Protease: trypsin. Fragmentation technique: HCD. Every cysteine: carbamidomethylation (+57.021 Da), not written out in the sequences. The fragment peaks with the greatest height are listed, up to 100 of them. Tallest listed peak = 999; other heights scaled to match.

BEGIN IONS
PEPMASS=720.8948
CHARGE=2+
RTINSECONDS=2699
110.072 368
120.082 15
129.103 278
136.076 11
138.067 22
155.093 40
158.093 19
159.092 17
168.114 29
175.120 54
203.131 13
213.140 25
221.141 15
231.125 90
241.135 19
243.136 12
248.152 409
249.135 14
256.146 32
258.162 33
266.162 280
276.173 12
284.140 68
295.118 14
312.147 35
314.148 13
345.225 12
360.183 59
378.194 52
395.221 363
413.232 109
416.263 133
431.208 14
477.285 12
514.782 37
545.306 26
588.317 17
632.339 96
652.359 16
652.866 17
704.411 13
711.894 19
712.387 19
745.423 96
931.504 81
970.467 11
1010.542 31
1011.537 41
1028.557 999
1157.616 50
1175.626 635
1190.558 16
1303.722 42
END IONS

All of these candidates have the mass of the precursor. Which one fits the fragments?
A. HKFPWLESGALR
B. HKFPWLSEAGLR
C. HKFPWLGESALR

B, peptide HKFPWLSEAGLR.

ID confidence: confident, 99%
Labelled peaks: imm H at 110.072, imm F at 120.082, y1-NH3+ at 158.093, imm W at 159.092, y1+ at 175.120, b2-H2O+ at 248.152, b2-NH3+ at 249.135, PW-CO internal at 256.146, b2+ at 266.162, KF internal at 276.173, PW internal at 284.140, y3+ at 345.225, b3-H2O+ at 395.221, b3+ at 413.232, y4+ at 416.263, FPW internal at 431.208, y9++ at 514.782, y5+ at 545.306, y10++ at 588.317, y6+ at 632.339, y11++ at 652.359, y11++ M+1 at 652.866, prec-H2O++ at 711.894, prec-NH3++ at 712.387, y7+ at 745.423, y8+ at 931.504, y9-H2O+ at 1010.542, y9-NH3+ at 1011.537, y9+ at 1028.557, y10-H2O+ at 1157.616, y10+ at 1175.626, y11+ at 1303.722